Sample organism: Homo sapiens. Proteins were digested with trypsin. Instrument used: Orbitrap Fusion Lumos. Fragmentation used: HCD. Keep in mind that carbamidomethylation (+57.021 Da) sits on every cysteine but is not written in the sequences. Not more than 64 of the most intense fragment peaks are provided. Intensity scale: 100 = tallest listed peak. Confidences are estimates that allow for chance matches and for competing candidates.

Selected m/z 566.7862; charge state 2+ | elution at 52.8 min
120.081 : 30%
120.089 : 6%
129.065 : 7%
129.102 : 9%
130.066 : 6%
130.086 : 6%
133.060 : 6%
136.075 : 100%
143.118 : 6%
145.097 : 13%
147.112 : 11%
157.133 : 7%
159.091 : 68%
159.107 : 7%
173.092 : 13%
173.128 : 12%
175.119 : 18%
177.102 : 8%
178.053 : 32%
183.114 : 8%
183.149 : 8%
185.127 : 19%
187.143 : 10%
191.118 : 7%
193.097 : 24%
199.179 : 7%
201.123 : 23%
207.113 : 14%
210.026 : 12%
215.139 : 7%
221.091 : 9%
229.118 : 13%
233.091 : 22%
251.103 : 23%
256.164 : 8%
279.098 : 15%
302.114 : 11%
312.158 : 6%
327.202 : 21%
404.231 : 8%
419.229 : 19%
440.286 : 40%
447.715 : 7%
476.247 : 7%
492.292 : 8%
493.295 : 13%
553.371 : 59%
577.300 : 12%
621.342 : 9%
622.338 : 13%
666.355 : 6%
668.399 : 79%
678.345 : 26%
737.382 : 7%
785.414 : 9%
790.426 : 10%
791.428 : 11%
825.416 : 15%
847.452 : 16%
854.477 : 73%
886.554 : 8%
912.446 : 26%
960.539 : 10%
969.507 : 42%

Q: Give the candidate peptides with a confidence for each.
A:
1. YDWDLLAAR(+10.01), confident, 99%

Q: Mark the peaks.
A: 136.075 -> Imm-Y, 159.091 -> Imm-W, 185.127 -> y1, 201.123 -> int DL-CO, 229.118 -> int DL, 251.103 -> a2, 256.164 -> y2, 279.098 -> b2, 302.114 -> int DW, 327.202 -> y3, 419.229 -> y7-NH3(2+), 440.286 -> y4, 476.247 -> y8-H2O(2+), 553.371 -> y5, 668.399 -> y6, 854.477 -> y7, 969.507 -> y8

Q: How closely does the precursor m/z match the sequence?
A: Error -0.9 ppm vs. calculated m/z 566.7867.

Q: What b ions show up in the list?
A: b2.